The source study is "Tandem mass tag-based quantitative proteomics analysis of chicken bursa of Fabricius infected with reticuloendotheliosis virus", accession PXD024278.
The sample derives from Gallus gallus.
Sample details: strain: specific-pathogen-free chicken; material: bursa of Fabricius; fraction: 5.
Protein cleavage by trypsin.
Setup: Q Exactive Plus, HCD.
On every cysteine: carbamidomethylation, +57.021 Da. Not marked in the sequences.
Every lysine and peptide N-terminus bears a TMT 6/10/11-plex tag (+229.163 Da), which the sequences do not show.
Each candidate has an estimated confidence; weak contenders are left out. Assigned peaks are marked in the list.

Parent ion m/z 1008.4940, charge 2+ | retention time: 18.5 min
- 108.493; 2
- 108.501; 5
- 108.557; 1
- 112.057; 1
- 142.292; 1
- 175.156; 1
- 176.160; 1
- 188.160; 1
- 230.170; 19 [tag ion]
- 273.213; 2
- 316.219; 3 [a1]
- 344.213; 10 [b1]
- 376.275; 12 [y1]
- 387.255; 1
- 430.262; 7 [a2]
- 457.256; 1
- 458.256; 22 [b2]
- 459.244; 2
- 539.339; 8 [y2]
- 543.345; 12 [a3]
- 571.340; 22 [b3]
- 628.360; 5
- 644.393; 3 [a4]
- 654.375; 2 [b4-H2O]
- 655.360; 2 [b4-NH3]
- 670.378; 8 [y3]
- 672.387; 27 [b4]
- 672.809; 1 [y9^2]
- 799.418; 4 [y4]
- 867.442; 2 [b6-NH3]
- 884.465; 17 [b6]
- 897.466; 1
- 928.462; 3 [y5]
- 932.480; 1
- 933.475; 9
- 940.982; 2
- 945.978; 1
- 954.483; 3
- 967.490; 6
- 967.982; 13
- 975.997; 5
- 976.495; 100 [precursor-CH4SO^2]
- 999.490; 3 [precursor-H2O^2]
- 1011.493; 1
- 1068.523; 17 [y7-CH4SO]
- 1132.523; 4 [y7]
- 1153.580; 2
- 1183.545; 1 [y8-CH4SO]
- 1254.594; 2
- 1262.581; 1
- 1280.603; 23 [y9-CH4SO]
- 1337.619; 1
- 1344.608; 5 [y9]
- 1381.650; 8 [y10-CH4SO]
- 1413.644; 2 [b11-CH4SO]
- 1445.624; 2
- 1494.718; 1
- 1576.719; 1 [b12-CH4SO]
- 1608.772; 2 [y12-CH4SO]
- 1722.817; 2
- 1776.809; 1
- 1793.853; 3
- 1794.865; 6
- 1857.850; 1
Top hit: NNITPDGM(ox)EEMYK
Match probability: 0.99
Elemental formula: C80[13C]8H140N18[15N]2O29S2 | Theoretical neutral mass: 2014.9746 Da | Explained intensity: 79% | Bond coverage: 10 of 12 | Source protein: Large ribosomal subunit protein uL18 (RPL5, P22451) | Protein positions: 229-241 | Species: Gallus gallus | Measured neutral mass: 2014.973 Da | Order not fixed by the main ion series: P5-D6, G7-M8